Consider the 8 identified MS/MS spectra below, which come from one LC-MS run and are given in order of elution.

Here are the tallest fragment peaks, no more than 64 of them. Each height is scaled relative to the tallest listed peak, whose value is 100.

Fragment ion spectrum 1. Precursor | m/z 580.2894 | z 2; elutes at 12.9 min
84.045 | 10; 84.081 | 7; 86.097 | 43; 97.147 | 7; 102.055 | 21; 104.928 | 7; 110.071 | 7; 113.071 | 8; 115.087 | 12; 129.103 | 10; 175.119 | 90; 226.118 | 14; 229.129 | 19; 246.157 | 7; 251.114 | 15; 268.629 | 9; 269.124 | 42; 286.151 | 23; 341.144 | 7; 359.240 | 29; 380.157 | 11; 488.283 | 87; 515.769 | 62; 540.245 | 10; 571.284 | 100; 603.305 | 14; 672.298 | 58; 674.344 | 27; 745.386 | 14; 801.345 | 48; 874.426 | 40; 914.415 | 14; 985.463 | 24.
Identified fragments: 175.12 -> y1+ | 246.16 -> y2+ | 359.24 -> y3+ | 488.28 -> y4+ | 603.31 -> y5+ | 674.34 -> y6+ | 745.39 -> y7+ | 874.43 -> y8+ | 515.77 -> y9++ | 286.15 -> b2+ | 672.30 -> b6+ | 801.35 -> b7+ | 914.42 -> b8+ | 985.46 -> b9+ | 229.13 -> y2-NH3+ | 269.12 -> b2-NH3+ | 540.25 -> b5-NH3+ | 102.06 -> a1+ | 571.28 -> precursor-H2O++ | 84.05 -> Imm-E-H2O | 86.10 -> Imm-L/I
Ranking: {"EREAADEIAR": 0.99}
Calculated mass: 1158.5629 Da
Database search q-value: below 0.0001
Taxon: Paracoccus denitrificans
Observed mass: 1158.564 Da
Residues whose order the peaks leave open: none

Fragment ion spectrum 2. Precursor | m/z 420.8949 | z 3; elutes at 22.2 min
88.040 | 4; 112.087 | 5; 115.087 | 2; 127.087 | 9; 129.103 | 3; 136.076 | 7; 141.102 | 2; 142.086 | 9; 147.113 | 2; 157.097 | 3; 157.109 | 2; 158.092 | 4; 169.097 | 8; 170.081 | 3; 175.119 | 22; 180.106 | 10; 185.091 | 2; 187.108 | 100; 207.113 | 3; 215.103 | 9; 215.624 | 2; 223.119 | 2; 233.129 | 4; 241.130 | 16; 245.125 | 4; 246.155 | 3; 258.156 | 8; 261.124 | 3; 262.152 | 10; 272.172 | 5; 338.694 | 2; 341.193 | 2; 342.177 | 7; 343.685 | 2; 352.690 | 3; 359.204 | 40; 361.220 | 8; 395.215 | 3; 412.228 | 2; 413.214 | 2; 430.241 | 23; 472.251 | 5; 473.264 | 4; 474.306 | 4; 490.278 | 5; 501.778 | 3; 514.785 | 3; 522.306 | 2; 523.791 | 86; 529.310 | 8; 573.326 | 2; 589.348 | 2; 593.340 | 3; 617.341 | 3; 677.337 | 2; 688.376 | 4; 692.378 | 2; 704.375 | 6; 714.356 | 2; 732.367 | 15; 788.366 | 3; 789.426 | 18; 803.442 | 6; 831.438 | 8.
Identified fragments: 175.12 -> y1+ | 262.15 -> y2+ | 359.20 -> y3+ | 180.11 -> y3++ | 430.24 -> y4+ | 215.62 -> y4++ | 529.31 -> y5+ | 692.38 -> y6+ | 789.43 -> y7+ | 395.22 -> y7++ | 473.26 -> y8++ | 523.79 -> y9++ | 573.33 -> y10++ | 215.10 -> b2+ | 472.25 -> b4+ | 732.37 -> b6+ | 831.44 -> b7+ | 157.11 -> y1-H2O+ | 158.09 -> y1-NH3+ | 245.13 -> y2-NH3+ | 341.19 -> y3-H2O+ | 342.18 -> y3-NH3+ | 412.23 -> y4-H2O+ | 413.21 -> y4-NH3+ | 207.11 -> y4-NH3++ | 514.79 -> y9-H2O++ | 714.36 -> b6-H2O+ | 88.04 -> a1+ | 187.11 -> a2+ | 704.38 -> a6+ | 803.44 -> a7+ | 141.10 -> AP-CO internal | 157.10 -> PS-CO internal | 169.10 -> AP internal | 185.09 -> PS internal | 233.13 -> PY-CO internal | 258.16 -> TR internal | 261.12 -> PY internal | 112.09 -> Imm-R-NH3 | 136.08 -> Imm-Y
Ranking: {"DVTRPYVAPSR": 0.99}
Calculated mass: 1259.6622 Da
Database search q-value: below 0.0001
Taxon: Paracoccus denitrificans
Observed mass: 1259.663 Da
Residues whose order the peaks leave open: none

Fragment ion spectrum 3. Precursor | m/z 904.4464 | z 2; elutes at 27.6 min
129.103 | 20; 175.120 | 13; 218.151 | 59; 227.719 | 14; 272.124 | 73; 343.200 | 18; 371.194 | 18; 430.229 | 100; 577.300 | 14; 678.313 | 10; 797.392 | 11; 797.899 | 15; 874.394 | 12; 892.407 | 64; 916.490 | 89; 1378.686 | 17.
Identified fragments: 218.15 -> y2+ | 430.23 -> y4+ | 577.30 -> y5+ | 916.49 -> y8+ | 272.12 -> b3+ | 371.19 -> b4+ | 892.41 -> b8+ | 129.10 -> y1-H2O+ | 874.39 -> b8-H2O+ | 343.20 -> a4+
Ranking: {"VDGVYDKDPNKFPDAK": 0.90}
Calculated mass: 1806.8788 Da
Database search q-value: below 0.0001
Taxon: Paracoccus denitrificans
Observed mass: 1806.878 Da
Residues whose order the peaks leave open: V1-G3, Y5-D8, P9-K11, P13-D14, A15-K16

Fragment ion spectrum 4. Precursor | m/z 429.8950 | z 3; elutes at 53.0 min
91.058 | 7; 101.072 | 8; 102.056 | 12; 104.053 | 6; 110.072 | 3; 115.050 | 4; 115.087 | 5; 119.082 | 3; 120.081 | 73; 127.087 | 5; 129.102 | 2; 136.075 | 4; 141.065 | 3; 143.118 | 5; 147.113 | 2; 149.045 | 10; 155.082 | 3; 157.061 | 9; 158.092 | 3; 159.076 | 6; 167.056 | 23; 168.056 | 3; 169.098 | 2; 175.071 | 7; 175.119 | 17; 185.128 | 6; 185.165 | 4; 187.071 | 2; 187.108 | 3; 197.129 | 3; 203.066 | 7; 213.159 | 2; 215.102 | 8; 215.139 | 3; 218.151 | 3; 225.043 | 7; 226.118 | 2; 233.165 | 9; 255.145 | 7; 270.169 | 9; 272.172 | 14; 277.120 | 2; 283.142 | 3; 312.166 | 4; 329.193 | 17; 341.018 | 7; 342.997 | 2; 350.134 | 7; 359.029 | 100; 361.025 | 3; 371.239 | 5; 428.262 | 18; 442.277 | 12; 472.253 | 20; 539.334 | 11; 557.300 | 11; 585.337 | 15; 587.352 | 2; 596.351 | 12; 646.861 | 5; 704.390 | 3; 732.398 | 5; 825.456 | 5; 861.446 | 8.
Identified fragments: 175.12 -> y1+ | 272.17 -> y2+ | 371.24 -> y3+ | 442.28 -> y4+ | 539.33 -> y5+ | 270.17 -> y5++ | 596.35 -> y6+ | 825.46 -> y8+ | 203.07 -> b2+ | 350.13 -> b3+ | 158.09 -> y1-NH3+ | 255.15 -> y2-NH3+ | 175.07 -> a2+ | 226.12 -> GPA internal | 283.14 -> QGP internal | 101.07 -> Imm-Q | 120.08 -> Imm-F
Ranking: {"SDFITQGPAVPR": 0.99}
Calculated mass: 1286.6619 Da
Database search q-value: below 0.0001
Taxon: Paracoccus denitrificans
Observed mass: 1286.663 Da
Residues whose order the peaks leave open: S1-D2, T5-Q6

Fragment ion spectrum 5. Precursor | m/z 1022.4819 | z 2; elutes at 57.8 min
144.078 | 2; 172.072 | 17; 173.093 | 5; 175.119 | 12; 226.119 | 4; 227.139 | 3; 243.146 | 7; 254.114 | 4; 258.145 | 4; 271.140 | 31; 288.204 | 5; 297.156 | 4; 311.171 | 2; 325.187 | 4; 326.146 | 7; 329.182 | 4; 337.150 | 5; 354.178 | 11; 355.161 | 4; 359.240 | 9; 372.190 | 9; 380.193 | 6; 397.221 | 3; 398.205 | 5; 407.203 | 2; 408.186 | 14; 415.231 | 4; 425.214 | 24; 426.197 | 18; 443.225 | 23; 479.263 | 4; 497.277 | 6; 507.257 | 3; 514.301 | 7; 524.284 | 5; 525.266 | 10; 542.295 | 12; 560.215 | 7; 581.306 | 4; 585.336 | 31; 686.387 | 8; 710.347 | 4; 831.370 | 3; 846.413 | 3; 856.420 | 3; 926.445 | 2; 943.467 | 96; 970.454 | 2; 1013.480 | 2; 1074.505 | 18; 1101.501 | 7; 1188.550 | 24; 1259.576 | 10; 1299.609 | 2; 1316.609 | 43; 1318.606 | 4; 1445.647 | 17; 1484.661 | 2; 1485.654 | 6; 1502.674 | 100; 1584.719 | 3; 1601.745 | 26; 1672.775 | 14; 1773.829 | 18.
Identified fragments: 175.12 -> y1+ | 288.20 -> y2+ | 359.24 -> y3+ | 585.34 -> y5+ | 686.39 -> y6+ | 846.41 -> y7+ | 943.47 -> y8+ | 1074.51 -> y9+ | 1188.55 -> y10+ | 1316.61 -> y12+ | 1445.65 -> y13+ | 1502.67 -> y14+ | 1601.75 -> y15+ | 1672.78 -> y16+ | 1773.83 -> y17+ | 172.07 -> b2+ | 271.14 -> b3+ | 372.19 -> b4+ | 443.23 -> b5+ | 542.30 -> b6+ | 856.42 -> b10+ | 970.45 -> b11+ | 1101.50 -> b12+ | 926.45 -> y8-NH3+ | 1484.66 -> y14-H2O+ | 1485.65 -> y14-NH3+ | 1584.72 -> y15-NH3+ | 254.11 -> b3-NH3+ | 354.18 -> b4-H2O+ | 355.16 -> b4-NH3+ | 425.21 -> b5-H2O+ | 426.20 -> b5-NH3+ | 524.28 -> b6-H2O+ | 525.27 -> b6-NH3+ | 581.31 -> b7-H2O+ | 710.35 -> b8-H2O+ | 144.08 -> a2+ | 243.15 -> a3+ | 415.23 -> a5+ | 514.30 -> a6+ | 1013.48 -> precursor-H2O++ | 173.09 -> TA internal | 258.15 -> GVT internal | 329.18 -> GVTA internal
Ranking: {"NGVTAVGEGANMPC(cam)TPEAIR": 0.99}
Calculated mass: 2042.9514 Da
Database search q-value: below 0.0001
Taxon: Paracoccus denitrificans
Observed mass: 2042.949 Da
Residues whose order the peaks leave open: N1-G2, G9-A10, P16-E17

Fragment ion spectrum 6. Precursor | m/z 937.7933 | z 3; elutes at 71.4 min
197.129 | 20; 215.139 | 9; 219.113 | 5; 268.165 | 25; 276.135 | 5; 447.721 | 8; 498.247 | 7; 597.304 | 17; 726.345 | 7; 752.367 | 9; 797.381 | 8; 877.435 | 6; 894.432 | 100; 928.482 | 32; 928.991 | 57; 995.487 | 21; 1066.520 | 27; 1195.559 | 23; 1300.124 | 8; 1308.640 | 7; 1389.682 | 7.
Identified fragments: 597.30 -> y5+ | 726.35 -> y6+ | 797.38 -> y7+ | 894.43 -> y8+ | 447.72 -> y8++ | 995.49 -> y9+ | 498.25 -> y9++ | 1066.52 -> y10+ | 1195.56 -> y11+ | 1308.64 -> y12+ | 215.14 -> b2+ | 1389.68 -> b12+ | 752.37 -> b13++ | 197.13 -> b2-H2O+ | 268.17 -> b3-H2O+ | 219.11 -> AF internal | 276.14 -> FQ internal
Ranking: {"ITAFQEQTGHLYNLEATPAEGTTYR": 0.90}
Calculated mass: 2810.3511 Da
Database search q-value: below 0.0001
Taxon: Paracoccus denitrificans
Observed mass: 2810.358 Da
Residues whose order the peaks leave open: I1-T2, A3-Y12, G21-R25

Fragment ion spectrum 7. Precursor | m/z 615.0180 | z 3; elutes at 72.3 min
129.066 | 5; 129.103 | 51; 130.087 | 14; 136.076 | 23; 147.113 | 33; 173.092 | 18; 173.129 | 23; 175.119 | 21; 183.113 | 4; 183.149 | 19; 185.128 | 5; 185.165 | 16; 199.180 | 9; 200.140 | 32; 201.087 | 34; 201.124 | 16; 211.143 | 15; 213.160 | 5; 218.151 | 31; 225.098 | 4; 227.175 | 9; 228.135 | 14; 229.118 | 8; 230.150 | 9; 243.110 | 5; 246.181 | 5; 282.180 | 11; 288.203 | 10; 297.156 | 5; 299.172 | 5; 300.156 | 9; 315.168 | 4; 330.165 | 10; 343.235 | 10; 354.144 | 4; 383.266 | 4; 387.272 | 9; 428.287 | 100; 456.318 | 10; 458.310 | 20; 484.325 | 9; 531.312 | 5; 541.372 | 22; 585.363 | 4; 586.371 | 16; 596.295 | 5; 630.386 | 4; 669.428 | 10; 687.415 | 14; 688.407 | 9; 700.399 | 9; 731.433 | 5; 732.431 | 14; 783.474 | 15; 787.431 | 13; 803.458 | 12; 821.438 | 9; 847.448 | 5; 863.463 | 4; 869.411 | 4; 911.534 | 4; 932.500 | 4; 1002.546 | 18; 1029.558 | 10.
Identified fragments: 147.11 -> y1+ | 218.15 -> y2+ | 428.29 -> y4+ | 541.37 -> y5+ | 669.43 -> y6+ | 783.47 -> y7+ | 911.53 -> y8+ | 230.15 -> b2+ | 343.24 -> b3+ | 456.32 -> b4+ | 585.36 -> b5+ | 732.43 -> b6+ | 129.10 -> y1-H2O+ | 130.09 -> y1-NH3+ | 200.14 -> y2-H2O+ | 201.12 -> y2-NH3+ | 282.18 -> PIA internal
Ranking: {"TKLIEFAEQNQIPIAK": 0.99}
Calculated mass: 1842.0251 Da
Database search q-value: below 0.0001
Taxon: Paracoccus denitrificans
Observed mass: 1842.032 Da
Residues whose order the peaks leave open: T1-K2, A7-E8, P13-I14
Apparently also in the isolation window: AEVIANLSEGQTVEGVVK (3+, m/z 615.00): 201.09 -> b2+ | 246.18 -> y2+ | 300.16 -> b3+ | 531.31 -> y5+ | 630.39 -> y6+ | 731.43 -> y7+

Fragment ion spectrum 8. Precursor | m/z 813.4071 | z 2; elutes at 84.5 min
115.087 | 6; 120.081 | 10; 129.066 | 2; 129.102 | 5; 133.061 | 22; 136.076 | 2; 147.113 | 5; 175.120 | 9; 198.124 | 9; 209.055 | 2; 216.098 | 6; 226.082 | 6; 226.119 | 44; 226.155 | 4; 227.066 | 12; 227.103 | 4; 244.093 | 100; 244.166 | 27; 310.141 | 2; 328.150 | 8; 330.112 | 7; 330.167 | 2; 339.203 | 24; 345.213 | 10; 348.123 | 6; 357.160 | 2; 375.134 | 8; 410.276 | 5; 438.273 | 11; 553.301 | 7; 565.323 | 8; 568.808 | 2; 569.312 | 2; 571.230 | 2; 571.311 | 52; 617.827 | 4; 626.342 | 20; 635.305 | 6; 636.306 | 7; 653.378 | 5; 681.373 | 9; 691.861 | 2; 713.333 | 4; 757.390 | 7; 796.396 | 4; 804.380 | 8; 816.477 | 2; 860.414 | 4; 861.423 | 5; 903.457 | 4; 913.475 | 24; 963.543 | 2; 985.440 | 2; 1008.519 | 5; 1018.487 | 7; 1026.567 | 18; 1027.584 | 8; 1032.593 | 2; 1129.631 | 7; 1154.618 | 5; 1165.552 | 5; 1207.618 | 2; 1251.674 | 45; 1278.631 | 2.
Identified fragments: 147.11 -> y1+ | 244.17 -> y2+ | 345.21 -> y3+ | 571.31 -> y5+ | 757.39 -> y6+ | 913.48 -> y8+ | 1026.57 -> y9+ | 1154.62 -> y10+ | 1251.67 -> y11+ | 626.34 -> y11++ | 691.86 -> y12++ | 244.09 -> b2+ | 375.13 -> b3+ | 713.33 -> b6+ | 129.10 -> y1-H2O+ | 226.16 -> y2-H2O+ | 553.30 -> y5-H2O+ | 796.40 -> y7-H2O+ | 568.81 -> y10-H2O++ | 617.83 -> y11-NH3++ | 226.08 -> b2-H2O+ | 227.07 -> b2-NH3+ | 216.10 -> a2+ | 198.12 -> PQ-CO internal | 226.12 -> PQ internal | 227.10 -> PE internal | 310.14 -> PET-H2O internal | 328.15 -> PET internal | 339.20 -> PQL internal | 357.16 -> QMP internal | 438.27 -> PQLV internal | 681.37 -> PQLVGW internal | 569.31 -> y10-H2O++ 13C
Ranking: {"DQMPQLVGWPETPK": 0.99}
Calculated mass: 1624.7919 Da
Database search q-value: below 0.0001
Taxon: Paracoccus denitrificans
Observed mass: 1624.800 Da
Residues whose order the peaks leave open: D1-Q2, V7-G8, P10-E11

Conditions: Species of origin: Paracoccus denitrificans PD1222. Sample details: strain: PD1222; material: cells; time: mid-exponential phase; extract: SDS lysate, tryptic peptides (SP3). The digestion used trypsin. Instrument = Q Exactive.